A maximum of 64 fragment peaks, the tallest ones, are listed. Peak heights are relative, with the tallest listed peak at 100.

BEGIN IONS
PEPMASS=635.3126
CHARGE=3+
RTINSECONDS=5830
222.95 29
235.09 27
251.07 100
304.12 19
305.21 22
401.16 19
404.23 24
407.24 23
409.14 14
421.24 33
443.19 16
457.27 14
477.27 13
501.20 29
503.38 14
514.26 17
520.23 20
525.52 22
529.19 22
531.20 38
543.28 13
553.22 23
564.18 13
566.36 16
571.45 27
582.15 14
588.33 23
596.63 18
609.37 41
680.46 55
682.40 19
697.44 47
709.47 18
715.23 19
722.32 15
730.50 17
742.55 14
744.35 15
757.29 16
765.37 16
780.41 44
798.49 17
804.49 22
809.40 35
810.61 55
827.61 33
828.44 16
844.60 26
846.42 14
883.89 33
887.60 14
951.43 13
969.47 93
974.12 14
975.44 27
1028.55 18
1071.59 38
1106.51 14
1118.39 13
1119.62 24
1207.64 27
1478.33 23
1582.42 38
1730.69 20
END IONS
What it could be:
1. HLAVFETHC[Carbamidomethyl]EAGTYIR | 0.99
Modified residues: carbamidomethylation on C9 | Mass error: +5.9 ppm | Matched intensity: 40% | Cleavages seen: 9 of 15 | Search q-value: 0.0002 | Precursor neutral mass: 1902.916 Da
Assignments: 251.07 b2+, 969.47 y8+, 680.46 y6+, 697.44 b6+, 780.41 b7-H2O+, 609.37 y5+, 809.40 y7+, 883.89 y15++, 827.61 y14++, 421.24 b4+, 1207.64 y10+, 305.21 y5++ or b3-NH3+, 304.12 b3-H2O+, 798.49 b7+, 1106.51 y9+, 409.14 b10+++, 742.55 y12++, 951.43 y8-H2O+

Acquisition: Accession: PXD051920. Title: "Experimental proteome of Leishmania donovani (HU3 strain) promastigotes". The specimen is from Leishmania donovani. Mid-log promastigotes lysed in SDS/urea buffer; S-Trap trypsin digestion or short-run SDS-PAGE in-gel digestion with trypsin or chymotrypsin; C18 desalting; nanoLC (180 min gradient, C18) on LTQ-Orbitrap Velos Pro, top-20 DDA with dynamic exclusion. Conditions of this sample: strain: HU3; material: promastigote cells; time: mid-logarithmic growth phase; medium: RPMI with 10% fetal bovine serum and hemin. For digestion, trypsin was used. Which instrument? LTQ Orbitrap Velos. Fragment m/z values are accurate only to about 0.5.